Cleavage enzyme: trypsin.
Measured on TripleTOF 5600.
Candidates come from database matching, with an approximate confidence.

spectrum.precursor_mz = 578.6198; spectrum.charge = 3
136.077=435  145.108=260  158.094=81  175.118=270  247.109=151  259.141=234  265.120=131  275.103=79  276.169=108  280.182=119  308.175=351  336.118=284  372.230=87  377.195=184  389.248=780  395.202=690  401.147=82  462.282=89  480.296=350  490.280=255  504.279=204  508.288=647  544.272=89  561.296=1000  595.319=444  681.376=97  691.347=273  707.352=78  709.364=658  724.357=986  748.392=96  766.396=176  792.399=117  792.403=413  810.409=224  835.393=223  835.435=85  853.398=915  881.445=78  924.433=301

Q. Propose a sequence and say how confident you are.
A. (+144.10)-YSISNTAEYGDLTR
Probability: 0.99

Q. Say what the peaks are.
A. 561.296 -> y5, 724.357 -> y6, 853.398 -> y7, 389.248 -> y3, 395.202 -> b2, 709.364 -> b5, 508.288 -> b3, 595.319 -> b4, 136.077 -> imm Y, 308.175 -> b1, 480.296 -> a3, 924.433 -> y8, 336.118 -> internal YGD, 691.347 -> b5-H2O, 175.118 -> y1, 145.108 -> intact tag, 490.280 -> b3-H2O, 259.141 -> y2-NH3, 810.409 -> b6, 835.393 -> y7-H2O, 504.279 -> y4, 377.195 -> b2-H2O, 280.182 -> a1, 792.399 -> b6-H2O, 276.169 -> y2, 544.272 -> y5-NH3, 372.230 -> y3-NH3, 158.094 -> y1-NH3, 881.445 -> b7